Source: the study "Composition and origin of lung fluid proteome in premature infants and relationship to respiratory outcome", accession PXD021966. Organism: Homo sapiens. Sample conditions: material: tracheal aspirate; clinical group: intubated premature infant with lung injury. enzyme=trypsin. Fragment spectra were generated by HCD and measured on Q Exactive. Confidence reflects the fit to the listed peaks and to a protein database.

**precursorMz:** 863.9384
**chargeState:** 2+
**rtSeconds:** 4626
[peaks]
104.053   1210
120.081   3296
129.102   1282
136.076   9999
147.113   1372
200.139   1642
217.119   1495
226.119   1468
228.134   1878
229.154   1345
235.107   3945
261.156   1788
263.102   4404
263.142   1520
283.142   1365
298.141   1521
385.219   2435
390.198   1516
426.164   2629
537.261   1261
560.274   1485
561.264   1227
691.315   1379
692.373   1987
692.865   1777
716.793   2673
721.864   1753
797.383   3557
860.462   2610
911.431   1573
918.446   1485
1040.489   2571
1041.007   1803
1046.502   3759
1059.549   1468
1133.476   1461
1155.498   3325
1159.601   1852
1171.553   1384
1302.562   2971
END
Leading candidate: NLGPWIQQVDQSWR
Confidence: 0.90
Also possible: n/a
Molecular formula: C78H115N23O22; Theoretical neutral mass: 1725.8587 Da; Matched intensity: 15%; Cleavages seen: 6 of 13; Protein: Folate receptor alpha (FOLR1, P15328); Position in protein: 112-125; Termini: one end was not made by the enzyme
Assigned peaks:
| m/z | ion |
|---|---|
| 691.315 | y5 |
| 918.446 | y7 |
| 1046.502 | y8 |
| 1159.601 | y9 |
| 721.864 | y11++ |
| 228.134 | b2 |
| 200.139 | a2 |